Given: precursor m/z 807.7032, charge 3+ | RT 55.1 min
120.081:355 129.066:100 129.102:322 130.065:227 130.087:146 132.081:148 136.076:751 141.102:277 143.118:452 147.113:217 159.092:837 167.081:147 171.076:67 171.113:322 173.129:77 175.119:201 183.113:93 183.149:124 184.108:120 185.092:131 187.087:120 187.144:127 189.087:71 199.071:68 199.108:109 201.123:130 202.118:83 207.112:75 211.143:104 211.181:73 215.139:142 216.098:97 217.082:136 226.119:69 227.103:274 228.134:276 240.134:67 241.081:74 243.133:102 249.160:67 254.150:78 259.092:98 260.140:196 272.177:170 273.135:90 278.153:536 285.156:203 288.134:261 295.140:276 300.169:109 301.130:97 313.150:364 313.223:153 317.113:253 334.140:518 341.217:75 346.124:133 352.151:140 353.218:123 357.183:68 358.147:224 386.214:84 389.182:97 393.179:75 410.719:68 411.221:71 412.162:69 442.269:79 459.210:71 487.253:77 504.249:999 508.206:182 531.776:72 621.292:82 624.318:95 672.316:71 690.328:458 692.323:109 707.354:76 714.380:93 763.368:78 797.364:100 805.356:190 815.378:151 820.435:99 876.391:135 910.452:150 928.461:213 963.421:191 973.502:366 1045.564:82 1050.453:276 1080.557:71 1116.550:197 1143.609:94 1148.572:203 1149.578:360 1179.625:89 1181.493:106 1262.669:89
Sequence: GLGLESEELPSQMSSADWPEMK
Confidence in the match: secure, 99%
Mods: none | Molecular formula: C103H161N25O38S2 | Calculated monoisotopic mass: 2420.0876 Da | Matched intensity: 41% | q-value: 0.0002 | Protein's organism: Mus musculus | Precursor neutral mass: 2420.088 Da | Order not fixed by the main ion series: G1-L2, E5-E8, P10-Q12, P19-E20
Peak identities: 129.102 (y1-H2O) | 130.087 (y1-NH3) | 143.118 (a2) | 147.113 (y1) | 159.092 (immonium W) | 171.113 (b2) | 228.134 (b3) | 278.153 (y2) | 295.140 (int. PSQ-H2O) | 313.150 (int. PSQ) | 313.223 (a4) | 341.217 (b4) | 346.124 (int. ESE) | 389.182 (y3-H2O) | 459.210 (int. LESE) | 504.249 (y4) | 672.316 (y5-H2O) | 690.328 (y5) | 797.364 (b8-H2O) | 805.356 (y6) | 815.378 (b8) | 876.391 (y7) | 910.452 (b9-H2O) | 928.461 (b9) | 963.421 (y8) | 1050.453 (y9) | 1181.493 (y10)

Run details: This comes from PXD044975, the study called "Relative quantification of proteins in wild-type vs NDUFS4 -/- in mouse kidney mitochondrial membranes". The material is from Mus musculus. Kidney mitochondrial membranes (20 µg) digested with trypsin in 0.5% deoxycholate for 48 h; deoxycholate removed by ethyl acetate extraction; nano C18 reverse-phase LC, 84 min gradient; Q Exactive Plus, HCD top-10 DDA, label-free. Experimental condition: material: kidney mitochondrial membranes; genotype: wild type; health: healthy; time: age 4-5 weeks. Proteins were digested with trypsin. The fragmentation method was HCD.